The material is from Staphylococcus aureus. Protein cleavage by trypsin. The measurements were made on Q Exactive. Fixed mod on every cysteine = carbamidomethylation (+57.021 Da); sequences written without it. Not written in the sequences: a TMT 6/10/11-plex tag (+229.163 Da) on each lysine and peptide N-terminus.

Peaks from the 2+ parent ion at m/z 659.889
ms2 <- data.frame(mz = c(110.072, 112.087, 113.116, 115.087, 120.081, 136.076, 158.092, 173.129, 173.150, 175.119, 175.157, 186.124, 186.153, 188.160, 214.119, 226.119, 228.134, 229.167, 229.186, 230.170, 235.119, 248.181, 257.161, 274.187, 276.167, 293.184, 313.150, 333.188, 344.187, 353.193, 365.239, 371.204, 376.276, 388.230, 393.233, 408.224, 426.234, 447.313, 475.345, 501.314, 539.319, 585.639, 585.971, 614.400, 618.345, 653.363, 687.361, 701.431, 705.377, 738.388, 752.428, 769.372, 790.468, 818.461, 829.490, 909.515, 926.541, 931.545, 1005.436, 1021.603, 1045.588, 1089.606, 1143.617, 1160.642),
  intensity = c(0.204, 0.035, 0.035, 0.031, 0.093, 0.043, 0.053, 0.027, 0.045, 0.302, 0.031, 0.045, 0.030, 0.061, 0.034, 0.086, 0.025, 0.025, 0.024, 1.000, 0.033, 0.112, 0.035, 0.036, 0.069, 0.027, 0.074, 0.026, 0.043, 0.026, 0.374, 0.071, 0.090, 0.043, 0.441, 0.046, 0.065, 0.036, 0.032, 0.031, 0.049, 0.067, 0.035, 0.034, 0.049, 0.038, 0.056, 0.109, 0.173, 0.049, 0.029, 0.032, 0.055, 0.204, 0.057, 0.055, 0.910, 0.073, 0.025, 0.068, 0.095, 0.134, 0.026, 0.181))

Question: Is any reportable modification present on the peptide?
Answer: Modifications to report: none.

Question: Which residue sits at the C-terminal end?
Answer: The residue is arginine (R).

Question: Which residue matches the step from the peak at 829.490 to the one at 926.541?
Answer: The two peaks differ by 97.051; this matches proline (P), residue mass 97.053.

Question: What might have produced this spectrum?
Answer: YPQSLINVR (secure, 99%)

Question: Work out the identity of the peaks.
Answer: [(112.087, "Imm-R-NH3"), (136.076, "Imm-Y"), (158.092, "y1-NH3"), (175.119, "y1"), (186.124, "internal NV-CO"), (214.119, "internal NV"), (226.119, "internal PQ"), (228.134, "internal IN"), (230.170, "whole tag"), (257.161, "y2-NH3"), (274.187, "y2"), (313.150, "internal PQS"), (365.239, "a1"), (371.204, "y3-NH3"), (388.230, "y3"), (393.233, "b1"), (426.234, "internal PQSL"), (501.314, "y4"), (539.319, "internal PQSLI"), (614.400, "y5"), (618.345, "b3"), (653.363, "internal PQSLIN"), (687.361, "b4-H2O"), (701.431, "y6"), (705.377, "b4"), (790.468, "a5"), (818.461, "b5"), (829.490, "y7"), (909.515, "y8-NH3"), (926.541, "y8"), (931.545, "b6"), (1045.588, "b7")]